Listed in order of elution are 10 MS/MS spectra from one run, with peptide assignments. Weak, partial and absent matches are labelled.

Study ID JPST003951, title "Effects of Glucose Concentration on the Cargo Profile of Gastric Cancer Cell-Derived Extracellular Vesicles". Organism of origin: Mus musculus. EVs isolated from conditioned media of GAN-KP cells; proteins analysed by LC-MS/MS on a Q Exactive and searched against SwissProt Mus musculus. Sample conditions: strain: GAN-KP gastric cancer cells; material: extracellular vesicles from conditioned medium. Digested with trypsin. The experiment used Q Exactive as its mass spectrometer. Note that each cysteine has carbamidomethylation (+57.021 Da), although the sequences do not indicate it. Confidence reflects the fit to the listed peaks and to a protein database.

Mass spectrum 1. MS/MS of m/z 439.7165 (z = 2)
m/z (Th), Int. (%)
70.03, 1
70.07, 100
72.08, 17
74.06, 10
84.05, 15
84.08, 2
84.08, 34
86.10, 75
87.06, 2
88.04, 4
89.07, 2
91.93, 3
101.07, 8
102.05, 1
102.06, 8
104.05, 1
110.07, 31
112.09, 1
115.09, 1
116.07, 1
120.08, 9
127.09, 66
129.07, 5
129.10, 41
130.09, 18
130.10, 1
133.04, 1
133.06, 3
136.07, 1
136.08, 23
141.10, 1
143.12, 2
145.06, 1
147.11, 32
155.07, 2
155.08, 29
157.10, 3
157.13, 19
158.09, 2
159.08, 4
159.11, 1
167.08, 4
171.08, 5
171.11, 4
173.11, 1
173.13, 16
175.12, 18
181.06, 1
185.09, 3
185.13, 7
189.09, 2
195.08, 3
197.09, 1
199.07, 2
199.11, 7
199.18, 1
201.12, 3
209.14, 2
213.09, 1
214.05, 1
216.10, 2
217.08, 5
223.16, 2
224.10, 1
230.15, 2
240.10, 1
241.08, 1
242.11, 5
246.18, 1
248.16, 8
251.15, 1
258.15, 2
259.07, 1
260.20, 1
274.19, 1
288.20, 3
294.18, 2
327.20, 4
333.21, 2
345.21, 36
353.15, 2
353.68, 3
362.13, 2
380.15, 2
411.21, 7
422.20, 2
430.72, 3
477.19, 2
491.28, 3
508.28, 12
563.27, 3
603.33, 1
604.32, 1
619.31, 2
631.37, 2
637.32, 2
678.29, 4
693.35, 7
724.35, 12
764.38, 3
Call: GPSEYPTK
Confidence: 99%
Mass error: +0.3 ppm | Share of listed intensity explained: 62% | Neutral mass: 877.418 Da
Peaks accounted for:
y1	147.11
y2	248.16
y3	345.21
y4	508.28
y5	637.32
y6	724.35
y7^2	411.21
b2	155.08
b3	242.11
y1-H2O	129.10
y1-NH3	130.09
y2-H2O	230.15
y3-H2O	327.20
y5-H2O	619.31
y6-H2O^2	353.68
b3-H2O	224.10
b4-H2O	353.15
a2	127.09
prec-H2O^2	430.72
int(PS-CO)	157.10
int(PS-H2O)	167.08
int(PT-CO)	171.11
int(PS)	185.09
int(SE-CO)	189.09
int(SE-H2O)	199.07
int(PT)	199.11
int(SE)	217.08
int(SEY-H2O)	362.13
int(SEY)	380.15
P immonium	70.07
T immonium	74.06
E-H2O immonium	84.05
K-NH3 immonium	84.08
E immonium	102.06
Y immonium	136.08

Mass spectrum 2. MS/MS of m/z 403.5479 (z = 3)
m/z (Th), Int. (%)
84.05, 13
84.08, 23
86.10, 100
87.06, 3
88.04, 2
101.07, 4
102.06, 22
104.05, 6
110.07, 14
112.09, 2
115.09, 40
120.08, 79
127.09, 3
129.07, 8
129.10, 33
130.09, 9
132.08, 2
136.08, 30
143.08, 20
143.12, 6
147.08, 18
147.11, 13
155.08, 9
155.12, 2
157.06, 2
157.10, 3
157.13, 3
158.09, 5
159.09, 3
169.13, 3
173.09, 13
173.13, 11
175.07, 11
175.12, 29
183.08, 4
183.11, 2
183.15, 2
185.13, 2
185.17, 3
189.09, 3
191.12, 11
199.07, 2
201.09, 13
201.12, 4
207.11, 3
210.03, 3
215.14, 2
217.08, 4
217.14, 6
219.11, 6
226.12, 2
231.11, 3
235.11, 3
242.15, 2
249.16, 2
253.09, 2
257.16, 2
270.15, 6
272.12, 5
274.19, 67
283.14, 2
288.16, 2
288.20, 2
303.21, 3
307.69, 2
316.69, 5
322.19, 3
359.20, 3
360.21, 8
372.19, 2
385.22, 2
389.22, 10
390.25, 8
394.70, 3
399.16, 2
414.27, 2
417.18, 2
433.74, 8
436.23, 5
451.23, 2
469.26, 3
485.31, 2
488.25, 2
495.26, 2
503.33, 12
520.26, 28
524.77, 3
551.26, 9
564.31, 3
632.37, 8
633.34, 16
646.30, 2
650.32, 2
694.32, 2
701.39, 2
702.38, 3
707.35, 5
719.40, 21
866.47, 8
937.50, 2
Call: AAEAFSELSKR
Confidence: 99%
Mass error: +1.8 ppm | Share of listed intensity explained: 56% | Neutral mass: 1207.622 Da
Peaks accounted for:
y1	175.12
y2	303.21
y3	390.25
y4	503.33
y5	632.37
y5^2	316.69
y6	719.40
y6^2	360.21
y7	866.47
y7^2	433.74
y8^2	469.26
b2	143.08
b3	272.12
y1-NH3	158.09
y5-H2O^2	307.69
y6-H2O	701.39
y6-NH3	702.38
y9-H2O^2	524.77
a2	115.09
int(AE-CO)	173.09
int(LS-CO)	173.13
int(AE-H2O)	183.08
int(LS-H2O)	183.11
int(SE-CO)	189.09
int(AF-CO)	191.12
int(SE-H2O)	199.07
int(AE)	201.09
int(LS)	201.12
int(FS-CO)	207.11
int(SE)	217.08
int(AF)	219.11
int(FS)	235.11
E-H2O immonium	84.05
K-NH3 immonium	84.08
L/I immonium	86.10
E immonium	102.06
R-NH3 immonium	112.09
F immonium	120.08

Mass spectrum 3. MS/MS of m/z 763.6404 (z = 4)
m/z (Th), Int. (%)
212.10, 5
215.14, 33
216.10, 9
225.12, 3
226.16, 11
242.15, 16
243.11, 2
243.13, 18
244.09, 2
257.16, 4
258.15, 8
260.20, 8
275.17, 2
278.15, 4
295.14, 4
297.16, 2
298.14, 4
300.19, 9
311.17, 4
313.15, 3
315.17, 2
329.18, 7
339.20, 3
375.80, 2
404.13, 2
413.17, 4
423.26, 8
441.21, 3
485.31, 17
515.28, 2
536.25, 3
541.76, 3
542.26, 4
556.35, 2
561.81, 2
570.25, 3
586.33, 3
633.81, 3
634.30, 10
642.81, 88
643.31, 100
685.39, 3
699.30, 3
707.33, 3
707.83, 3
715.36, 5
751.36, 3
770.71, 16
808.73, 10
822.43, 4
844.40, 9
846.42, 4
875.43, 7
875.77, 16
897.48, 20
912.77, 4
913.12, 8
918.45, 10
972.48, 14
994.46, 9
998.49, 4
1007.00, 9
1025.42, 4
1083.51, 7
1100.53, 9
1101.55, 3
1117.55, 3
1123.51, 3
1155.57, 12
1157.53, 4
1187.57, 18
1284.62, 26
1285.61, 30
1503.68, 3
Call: SVLQSINPAEPHRECPNPKPDEAPLQK
Confidence: 99%
Mass error: +2.7 ppm | Share of listed intensity explained: 20% | Neutral mass: 3050.532 Da
Peaks accounted for:
y2	275.17
y4	485.31
y5	556.35
y6	685.39
y8	897.48
y10^2	561.81
y17^2	1007.00
y20^2	1155.57
y20^3	770.71
y21^3	808.73
y22^3	846.42
y23^3	875.43
b3	300.19
b5	515.28
y2-H2O	257.16
y2-NH3	258.15
y17-NH3^2	998.49
b8-NH3	822.43
b20-H2O^2	1117.55

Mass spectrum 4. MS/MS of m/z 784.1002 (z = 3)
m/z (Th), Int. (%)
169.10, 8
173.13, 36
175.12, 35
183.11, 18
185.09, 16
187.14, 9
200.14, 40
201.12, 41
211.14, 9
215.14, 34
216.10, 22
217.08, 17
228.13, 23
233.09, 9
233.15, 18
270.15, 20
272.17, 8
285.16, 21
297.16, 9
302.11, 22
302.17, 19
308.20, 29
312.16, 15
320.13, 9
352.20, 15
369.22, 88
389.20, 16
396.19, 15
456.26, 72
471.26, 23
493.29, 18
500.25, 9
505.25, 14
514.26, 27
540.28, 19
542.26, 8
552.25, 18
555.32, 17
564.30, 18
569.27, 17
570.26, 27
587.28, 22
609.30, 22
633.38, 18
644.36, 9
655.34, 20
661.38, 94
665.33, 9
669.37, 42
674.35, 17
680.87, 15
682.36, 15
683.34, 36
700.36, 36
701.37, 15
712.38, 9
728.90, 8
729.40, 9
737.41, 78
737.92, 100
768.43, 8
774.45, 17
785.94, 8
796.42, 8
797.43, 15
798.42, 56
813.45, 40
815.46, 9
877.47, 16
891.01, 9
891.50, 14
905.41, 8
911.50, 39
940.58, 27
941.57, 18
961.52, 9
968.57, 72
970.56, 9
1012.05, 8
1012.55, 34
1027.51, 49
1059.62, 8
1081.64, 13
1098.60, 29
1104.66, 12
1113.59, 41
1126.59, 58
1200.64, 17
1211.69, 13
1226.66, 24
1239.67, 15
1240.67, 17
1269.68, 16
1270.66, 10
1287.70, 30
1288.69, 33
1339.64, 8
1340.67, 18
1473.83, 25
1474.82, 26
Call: ISSQGNLIPARPAPAPPLYSSLT
Confidence: 90%
Mass error: +4.0 ppm | Share of listed intensity explained: 37% | Neutral mass: 2349.279 Da
Peaks accounted for:
y2	233.15
y8	877.47
b2	201.12
b6	587.28
b7	700.36
b8	813.45
b15	1473.83
b15^2	737.41
b16^2	785.94
b18^2	891.01
y2-H2O	215.14
y3-H2O	302.17
y4-H2O	389.20
y11-H2O	1098.60
y14-NH3^2	712.38
b2-H2O	183.11
b3-H2O	270.15
b6-H2O	569.27
b6-NH3	570.26
b7-H2O	682.36
b7-NH3	683.34
b8-NH3	796.42
b13-NH3	1288.69
b13-H2O^2	644.36
b15-NH3^2	728.90
a2	173.13
int(GNL)	285.16
int(PPL)	308.20
int(PPLY)	471.26
int(PARPA)	493.29
b15-NH3^2 iso1	729.40
b15^2 iso1	737.92
b18^2 iso1	891.50
b15 iso1	1474.82

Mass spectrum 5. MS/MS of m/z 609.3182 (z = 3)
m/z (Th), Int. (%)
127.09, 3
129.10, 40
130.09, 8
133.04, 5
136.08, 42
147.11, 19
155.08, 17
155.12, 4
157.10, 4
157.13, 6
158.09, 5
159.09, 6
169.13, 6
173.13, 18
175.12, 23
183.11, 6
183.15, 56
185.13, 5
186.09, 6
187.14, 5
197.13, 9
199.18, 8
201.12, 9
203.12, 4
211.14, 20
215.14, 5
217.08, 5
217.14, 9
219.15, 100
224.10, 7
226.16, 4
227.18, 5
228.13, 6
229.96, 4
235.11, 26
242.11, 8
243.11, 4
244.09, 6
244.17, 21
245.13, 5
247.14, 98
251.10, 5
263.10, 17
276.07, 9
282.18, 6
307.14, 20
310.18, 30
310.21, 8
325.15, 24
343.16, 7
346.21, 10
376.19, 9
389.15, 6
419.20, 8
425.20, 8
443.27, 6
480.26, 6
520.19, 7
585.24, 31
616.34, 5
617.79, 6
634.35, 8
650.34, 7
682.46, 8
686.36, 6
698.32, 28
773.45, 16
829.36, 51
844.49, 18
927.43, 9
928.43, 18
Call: VFVPLPGSTVMLCDYK
Confidence: 99%
Mass error: +9.5 ppm | Share of listed intensity explained: 67% | Neutral mass: 1824.933 Da
Peaks accounted for:
y1	147.11
y2	310.18
y3	425.20
y4	585.24
y5	698.32
y6	829.36
y7	928.43
b2	247.14
b3	346.21
b4	443.27
y1-H2O	129.10
y1-NH3	130.09
a2	219.15
int(PG-CO)	127.09
int(PG)	155.08
int(VP-CO)	169.13
int(TV-CO)	173.13
int(TV-H2O)	183.11
int(PL-CO)	183.15
int(VP)	197.13
int(TV)	201.12
int(PL)	211.14
int(ML-CO)	217.14
int(PGS-H2O)	224.10
int(PGS)	242.11
int(ML)	245.13
int(CD)	276.07
int(VPL)	310.21
int(PGST)	343.16
int(LCD)	389.15
int(MLCD)	520.19
C(cam) immonium	133.04
Y immonium	136.08

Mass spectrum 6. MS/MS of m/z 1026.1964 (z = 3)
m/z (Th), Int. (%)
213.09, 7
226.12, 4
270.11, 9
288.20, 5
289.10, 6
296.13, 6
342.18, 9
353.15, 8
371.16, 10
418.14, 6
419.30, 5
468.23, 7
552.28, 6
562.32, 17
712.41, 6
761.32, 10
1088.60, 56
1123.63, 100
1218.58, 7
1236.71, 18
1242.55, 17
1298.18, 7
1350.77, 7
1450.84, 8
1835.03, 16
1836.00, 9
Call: GPDTICQEPPFPTWTLLPTAHSQTLLR
Confidence: 90%
Mass error: +6.0 ppm | Share of listed intensity explained: 80% | Neutral mass: 3075.567 Da
Peaks accounted for:
y2	288.20
y10	1123.63
y10^2	562.32
y11	1236.71
y13	1450.84
y16	1835.03
y19^2	1088.60
b3	270.11
b4	371.16
b11	1242.55
b4-H2O	353.15
int(PD)	213.09
int(CQ)	289.10
int(PPF)	342.18
int(CQE)	418.14

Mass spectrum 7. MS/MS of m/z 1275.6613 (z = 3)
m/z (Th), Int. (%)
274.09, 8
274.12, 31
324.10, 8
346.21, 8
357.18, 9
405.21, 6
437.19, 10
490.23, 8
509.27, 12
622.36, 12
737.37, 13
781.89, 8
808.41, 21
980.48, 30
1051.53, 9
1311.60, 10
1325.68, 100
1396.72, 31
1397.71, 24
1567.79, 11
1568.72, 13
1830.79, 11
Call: VAADTFTALKNPNAM[+15.9949]LVNLEEGLAPTYQDVLYQAK
Confidence: 60%
Neutral mass: 3823.962 Da
Peaks accounted for:
y3	346.21
y4	509.27
y5	622.36
y11	1325.68
y12	1396.72
b4	357.18
b14-NH3	1397.71
int(LYQ)	405.21
int(PTYQ)	490.23

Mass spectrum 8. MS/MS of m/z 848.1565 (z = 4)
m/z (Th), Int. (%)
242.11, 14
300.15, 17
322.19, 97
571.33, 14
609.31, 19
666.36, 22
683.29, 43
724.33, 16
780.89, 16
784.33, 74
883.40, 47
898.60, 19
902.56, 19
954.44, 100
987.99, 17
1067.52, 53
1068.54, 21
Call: KKM[+15.9949]DLIDLEDETIDAEVM[+15.9949]NSLAVTMDDFR
Confidence: 90%
Mass error: +7.2 ppm | Share of listed intensity explained: 79% | Neutral mass: 3388.597 Da
Peaks accounted for:
y2	322.19
y5	683.29
y6	784.33
y7	883.40
y8	954.44
y9	1067.52
b10^2	609.31
b13^2	780.89
b17^2	987.99
int(IDA)	300.15

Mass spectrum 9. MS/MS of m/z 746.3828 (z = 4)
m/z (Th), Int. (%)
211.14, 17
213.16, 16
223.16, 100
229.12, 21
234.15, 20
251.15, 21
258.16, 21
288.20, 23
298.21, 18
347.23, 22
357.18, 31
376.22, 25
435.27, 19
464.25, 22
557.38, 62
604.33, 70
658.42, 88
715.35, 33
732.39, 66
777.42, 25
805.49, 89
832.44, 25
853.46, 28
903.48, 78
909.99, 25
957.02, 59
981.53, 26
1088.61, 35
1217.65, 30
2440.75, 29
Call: LDWQM[+15.9949]WFAALGPHTHSPWFTGLVLR
Confidence: 85%
Mass error: +7.4 ppm | Share of listed intensity explained: 25% | Neutral mass: 2981.502 Da
Peaks accounted for:
y2	288.20
y5	557.38
y6	658.42
y7	805.49
b2	229.12

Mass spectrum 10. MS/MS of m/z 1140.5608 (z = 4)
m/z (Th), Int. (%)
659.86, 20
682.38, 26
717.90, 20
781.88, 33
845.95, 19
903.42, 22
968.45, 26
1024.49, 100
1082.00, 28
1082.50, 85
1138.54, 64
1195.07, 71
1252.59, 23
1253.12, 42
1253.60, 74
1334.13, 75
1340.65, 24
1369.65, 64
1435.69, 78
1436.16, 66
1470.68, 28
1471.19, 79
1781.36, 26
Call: AADPVSPLLHELTFQAMAYDLLDIEQDTYRYETTGLSESR
Confidence: 90%
Mass error: +6.4 ppm | Share of listed intensity explained: 49% | Neutral mass: 4558.214 Da
Peaks accounted for:
y13^2	781.88
y15^2	903.42
y17^2	1024.49
y18^2	1082.00
y19^2	1138.54
y21^2	1252.59
y22^2	1334.13
y23^2	1369.65
y25^2	1470.68
b16^2	845.95
y25^2 iso1	1471.19